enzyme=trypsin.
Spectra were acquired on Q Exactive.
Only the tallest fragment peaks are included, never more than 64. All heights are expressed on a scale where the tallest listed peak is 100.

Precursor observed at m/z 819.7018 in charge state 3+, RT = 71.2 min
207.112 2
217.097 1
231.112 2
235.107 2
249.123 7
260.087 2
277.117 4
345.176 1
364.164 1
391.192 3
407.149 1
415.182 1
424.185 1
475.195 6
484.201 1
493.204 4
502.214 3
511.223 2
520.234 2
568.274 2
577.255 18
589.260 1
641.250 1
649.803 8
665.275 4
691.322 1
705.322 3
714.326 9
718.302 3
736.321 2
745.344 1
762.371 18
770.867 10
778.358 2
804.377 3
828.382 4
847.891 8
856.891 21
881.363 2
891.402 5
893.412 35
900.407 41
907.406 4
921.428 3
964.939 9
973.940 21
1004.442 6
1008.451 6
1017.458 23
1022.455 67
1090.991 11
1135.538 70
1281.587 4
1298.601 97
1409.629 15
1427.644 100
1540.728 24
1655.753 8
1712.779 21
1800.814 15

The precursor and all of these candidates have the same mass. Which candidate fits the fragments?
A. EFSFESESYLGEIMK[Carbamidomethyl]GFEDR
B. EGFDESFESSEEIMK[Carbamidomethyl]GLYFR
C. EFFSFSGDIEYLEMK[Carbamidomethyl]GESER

The peptide is EFFSFSGDIEYLEMK[Carbamidomethyl]GESER (C). Count the b and y ions that match: 4 for A, 0 for B and 25 for C.

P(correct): 0.90
Peak annotations: 391.19 is y3, 520.23 is y4, 577.26 is y5, 762.37 is y6, 893.41 is y7, 1022.46 is y8, 1135.54 is y9, 568.27 is y9++, 1298.60 is y10, 649.80 is y10++, 1427.64 is y11, 714.33 is y11++, 1540.73 is y12, 770.87 is y12++, 1655.75 is y13, 828.38 is y13++, 1712.78 is y14, 856.89 is y14++, 900.41 is y15++, 973.94 is y16++, 1017.46 is y17++, 1090.99 is y18++, 277.12 is b2, 424.19 is b3, 511.22 is b4, 745.34 is y6-NH3, 1004.44 is y8-H2O, 1409.63 is y11-H2O, 705.32 is y11-H2O++, 847.89 is y14-H2O++, 891.40 is y15-H2O++, 964.94 is y16-H2O++, 1008.45 is y17-H2O++, 493.20 is b4-H2O, 249.12 is a2, 207.11 is int FS-CO, 217.10 is int FS-H2O, 235.11 is int FS, 260.09 is int SGD, 415.18 is int GDIE